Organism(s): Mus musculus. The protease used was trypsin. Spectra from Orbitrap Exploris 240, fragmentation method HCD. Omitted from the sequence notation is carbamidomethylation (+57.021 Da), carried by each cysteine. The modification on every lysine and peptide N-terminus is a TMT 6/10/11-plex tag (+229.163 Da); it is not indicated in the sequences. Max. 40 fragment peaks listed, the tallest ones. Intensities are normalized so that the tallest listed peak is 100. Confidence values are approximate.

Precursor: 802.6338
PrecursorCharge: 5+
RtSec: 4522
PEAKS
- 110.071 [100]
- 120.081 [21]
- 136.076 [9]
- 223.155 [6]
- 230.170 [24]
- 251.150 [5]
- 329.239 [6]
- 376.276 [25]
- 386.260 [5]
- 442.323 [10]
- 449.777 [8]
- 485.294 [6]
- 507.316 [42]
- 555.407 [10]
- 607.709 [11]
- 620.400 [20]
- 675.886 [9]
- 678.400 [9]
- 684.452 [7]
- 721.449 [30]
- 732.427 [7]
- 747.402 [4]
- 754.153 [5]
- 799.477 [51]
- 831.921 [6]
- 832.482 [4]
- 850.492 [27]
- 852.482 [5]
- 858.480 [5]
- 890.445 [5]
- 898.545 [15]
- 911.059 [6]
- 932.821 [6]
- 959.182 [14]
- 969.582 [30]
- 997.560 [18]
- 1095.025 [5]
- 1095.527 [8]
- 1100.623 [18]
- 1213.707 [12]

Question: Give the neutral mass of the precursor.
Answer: The neutral mass is 4008.133 Da, from (m/z − 1.00728) × 5.

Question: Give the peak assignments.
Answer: 376.28 = y1 | 507.32 = y2 | 620.40 = y3 | 721.45 = y4 | 850.49 = y5 | 997.56 = y6 | 1095.03 = y16²⁺ | 932.82 = y19³⁺ | 329.24 = b1 | 442.32 = b2 | 555.41 = b3 | 684.45 = b4 | 799.48 = b5 | 898.55 = b6 | 969.58 = b7 | 1100.62 = b8 | 1213.71 = b9 | 675.89 = b10²⁺ | 732.43 = b11²⁺ | 911.06 = b12²⁺ | 607.71 = b12³⁺ | 678.40 = b14³⁺ | 959.18 = b21³⁺ | 832.48 = y5-H2O | 223.16 = internal LH-CO | 251.15 = internal LH | 110.07 = immonium H | 120.08 = immonium F | 136.08 = immonium Y | 230.17 = intact tag | 1095.53 = y16²⁺ iso1

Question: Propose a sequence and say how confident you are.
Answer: VILEDVAMLHIKPDQFTYTSDHFETIMK
Confidence in the match: very high

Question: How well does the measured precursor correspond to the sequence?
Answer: The calculated m/z comes out at 802.6343, for an error of -0.6 ppm.

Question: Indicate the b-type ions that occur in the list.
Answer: b1, b2, b3, b4, b5, b6, b7, b8, b9, b10, b11, b12, b14 and b21.

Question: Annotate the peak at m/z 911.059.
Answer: It is b12²⁺ at m/z 911.059: the first 12 residues (VILEDVAMLHIK), charge 2+.